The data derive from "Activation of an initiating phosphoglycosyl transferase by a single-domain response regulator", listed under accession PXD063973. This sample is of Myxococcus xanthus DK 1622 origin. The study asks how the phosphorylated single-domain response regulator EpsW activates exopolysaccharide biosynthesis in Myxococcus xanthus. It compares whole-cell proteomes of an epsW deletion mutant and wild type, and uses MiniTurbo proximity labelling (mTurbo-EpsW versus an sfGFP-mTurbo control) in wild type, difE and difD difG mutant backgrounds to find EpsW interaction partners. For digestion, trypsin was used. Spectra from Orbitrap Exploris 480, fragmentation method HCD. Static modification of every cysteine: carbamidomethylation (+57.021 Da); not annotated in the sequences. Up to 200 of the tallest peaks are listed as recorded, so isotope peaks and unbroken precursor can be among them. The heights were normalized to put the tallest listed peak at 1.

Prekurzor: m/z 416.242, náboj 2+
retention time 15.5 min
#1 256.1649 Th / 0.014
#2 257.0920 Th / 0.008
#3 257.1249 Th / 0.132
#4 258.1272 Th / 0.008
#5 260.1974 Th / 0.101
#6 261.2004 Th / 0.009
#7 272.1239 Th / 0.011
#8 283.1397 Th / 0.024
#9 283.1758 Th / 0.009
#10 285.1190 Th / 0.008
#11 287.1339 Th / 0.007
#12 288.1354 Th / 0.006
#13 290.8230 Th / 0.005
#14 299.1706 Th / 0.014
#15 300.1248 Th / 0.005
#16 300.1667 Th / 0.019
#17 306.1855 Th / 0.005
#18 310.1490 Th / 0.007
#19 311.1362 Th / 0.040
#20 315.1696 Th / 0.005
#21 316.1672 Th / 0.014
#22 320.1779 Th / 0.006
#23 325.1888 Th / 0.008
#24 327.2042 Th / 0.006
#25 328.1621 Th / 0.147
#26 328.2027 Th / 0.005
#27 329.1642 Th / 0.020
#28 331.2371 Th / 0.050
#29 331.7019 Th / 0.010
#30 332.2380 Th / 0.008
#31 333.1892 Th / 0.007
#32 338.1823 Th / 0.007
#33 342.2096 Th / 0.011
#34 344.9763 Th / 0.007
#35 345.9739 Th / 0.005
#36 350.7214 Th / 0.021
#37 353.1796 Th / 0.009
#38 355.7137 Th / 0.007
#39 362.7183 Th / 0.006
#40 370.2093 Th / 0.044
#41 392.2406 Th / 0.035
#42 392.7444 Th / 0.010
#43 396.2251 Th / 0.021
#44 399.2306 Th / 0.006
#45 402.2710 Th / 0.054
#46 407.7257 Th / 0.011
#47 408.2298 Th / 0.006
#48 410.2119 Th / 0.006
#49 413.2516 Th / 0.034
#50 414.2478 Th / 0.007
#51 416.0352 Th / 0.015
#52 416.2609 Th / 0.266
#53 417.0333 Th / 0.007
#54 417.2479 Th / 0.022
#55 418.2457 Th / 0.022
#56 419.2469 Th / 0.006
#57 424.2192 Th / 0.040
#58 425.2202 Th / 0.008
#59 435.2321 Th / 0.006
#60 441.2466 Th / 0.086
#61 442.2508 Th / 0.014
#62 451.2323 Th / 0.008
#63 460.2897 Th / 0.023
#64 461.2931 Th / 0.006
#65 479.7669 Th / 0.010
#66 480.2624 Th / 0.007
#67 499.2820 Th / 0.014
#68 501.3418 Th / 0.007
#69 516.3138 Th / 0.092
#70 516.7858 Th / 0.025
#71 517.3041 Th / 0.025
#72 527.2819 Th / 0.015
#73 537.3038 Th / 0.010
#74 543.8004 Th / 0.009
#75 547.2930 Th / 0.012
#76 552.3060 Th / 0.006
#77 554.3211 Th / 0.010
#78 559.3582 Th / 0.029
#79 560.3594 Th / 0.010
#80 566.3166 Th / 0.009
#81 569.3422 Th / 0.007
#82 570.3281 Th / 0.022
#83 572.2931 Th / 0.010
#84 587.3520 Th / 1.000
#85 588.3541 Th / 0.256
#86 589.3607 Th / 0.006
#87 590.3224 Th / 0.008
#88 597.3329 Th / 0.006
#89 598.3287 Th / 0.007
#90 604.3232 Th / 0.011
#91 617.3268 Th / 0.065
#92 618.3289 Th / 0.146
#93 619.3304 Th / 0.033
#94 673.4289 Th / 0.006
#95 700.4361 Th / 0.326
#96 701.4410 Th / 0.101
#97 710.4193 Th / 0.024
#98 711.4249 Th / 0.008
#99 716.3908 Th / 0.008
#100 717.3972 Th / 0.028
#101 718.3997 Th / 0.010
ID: MIANAALK, very strong, 99%
Modified residues: none | Backbone bonds with an ion: 6 of 7 | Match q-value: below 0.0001
Ions assigned: y2 at 260.1974, y3 at 331.2371, y4 at 402.2710, y5 at 516.3138, y6 at 587.3520, y7 at 700.4361, y7++ at 350.7214, b3 at 316.1672, b6 at 572.2931, y5-NH3 at 499.2820, y6-NH3 at 570.3281, y7-NH3++ at 342.2096, parent-NH3++ at 407.7257, internal-AAL at 256.1649, internal-ANA at 257.1249, internal-IAN at 299.1706, internal-ANAA at 328.1621, internal-IANA at 370.2093, internal-ANA isotope at 258.1272, y2 isotope at 261.2004, internal-ANAA isotope at 329.1642, y3 isotope at 332.2380, parent-NH3++ isotope at 408.2298, y6 isotope at 588.3541, y6 2nd isotope at 589.3607, y7 isotope at 701.4410